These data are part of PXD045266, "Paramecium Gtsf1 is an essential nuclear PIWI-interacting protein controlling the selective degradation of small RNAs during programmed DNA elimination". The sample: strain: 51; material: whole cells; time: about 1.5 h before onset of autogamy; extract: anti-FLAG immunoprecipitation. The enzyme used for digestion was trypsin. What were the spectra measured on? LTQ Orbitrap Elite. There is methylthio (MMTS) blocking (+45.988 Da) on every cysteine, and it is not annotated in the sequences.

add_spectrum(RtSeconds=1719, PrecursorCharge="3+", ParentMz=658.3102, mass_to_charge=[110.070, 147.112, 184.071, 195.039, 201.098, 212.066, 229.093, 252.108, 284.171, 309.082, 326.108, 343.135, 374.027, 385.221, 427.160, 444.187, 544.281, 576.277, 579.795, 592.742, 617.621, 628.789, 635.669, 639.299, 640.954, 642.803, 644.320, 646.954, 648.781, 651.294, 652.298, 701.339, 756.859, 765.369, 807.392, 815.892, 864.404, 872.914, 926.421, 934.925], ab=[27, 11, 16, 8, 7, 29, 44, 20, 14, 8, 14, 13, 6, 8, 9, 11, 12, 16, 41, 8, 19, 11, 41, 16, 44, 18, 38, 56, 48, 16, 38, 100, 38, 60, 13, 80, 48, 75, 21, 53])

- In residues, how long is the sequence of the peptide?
  17 amino acid residues.

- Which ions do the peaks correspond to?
  y1 +K (147.112), y9++ (544.281), y10++ +A (579.795), y11++ +E (644.320), y12++ +N (701.339), y13++ +Q (765.369), y14++ +T (815.892), y15++ +N (872.914), b2 +NN (229.093), b3 +N (343.135), b4 +T (444.187), y13-NH3++ (756.859), y15-NH3++ (864.404), b2-NH3 (212.066), b3-NH3 (326.108), b4-NH3 (427.160), a2 (201.098), precursor-H2O+++ (652.298)

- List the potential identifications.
  NNNTQNEANNERPTTQK, confident

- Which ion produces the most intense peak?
  m/z 701.339 is assigned as y12++, that is, the last 12 residues (NEANNERPTTQK), charge 2+.

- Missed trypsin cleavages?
  No site was missed.

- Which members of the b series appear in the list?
  b2, b3 and b4.